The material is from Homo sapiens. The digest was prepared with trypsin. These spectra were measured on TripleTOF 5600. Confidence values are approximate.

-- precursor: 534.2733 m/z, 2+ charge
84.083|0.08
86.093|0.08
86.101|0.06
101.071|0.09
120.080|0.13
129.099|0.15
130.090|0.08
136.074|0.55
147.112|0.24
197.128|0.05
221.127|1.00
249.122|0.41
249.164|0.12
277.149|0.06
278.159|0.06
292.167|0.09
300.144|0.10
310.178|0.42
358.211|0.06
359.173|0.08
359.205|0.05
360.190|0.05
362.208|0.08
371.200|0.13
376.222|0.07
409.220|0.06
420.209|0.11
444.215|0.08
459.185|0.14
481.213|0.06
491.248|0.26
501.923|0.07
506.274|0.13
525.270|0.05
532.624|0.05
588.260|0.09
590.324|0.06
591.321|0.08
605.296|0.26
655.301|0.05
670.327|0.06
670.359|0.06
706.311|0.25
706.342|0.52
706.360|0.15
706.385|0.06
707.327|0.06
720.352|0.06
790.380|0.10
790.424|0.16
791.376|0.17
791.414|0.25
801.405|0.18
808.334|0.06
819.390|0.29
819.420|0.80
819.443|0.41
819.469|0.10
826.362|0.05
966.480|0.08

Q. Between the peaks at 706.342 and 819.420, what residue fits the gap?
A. gap=113.078; residue=leucine or isoleucine (L/I); residue mass=113.084

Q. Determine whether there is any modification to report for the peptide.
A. No modification to report.

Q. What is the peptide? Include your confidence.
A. TFLTNDQTK
Posterior probability: 99%
Lower-ranked matches: none

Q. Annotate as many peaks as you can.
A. 147.11 y1, 376.22 y3, 491.25 y4, 605.30 y5, 706.34 y6, 819.42 y7, 966.48 y8, 249.12 b2, 362.21 b3, 358.21 y3-H2O, 588.26 y5-NH3, 801.41 y7-H2O, 221.13 a2, 525.27 parent-H2O^2, 459.19 TNDQ internal, 101.07 Q immonium, 120.08 F immonium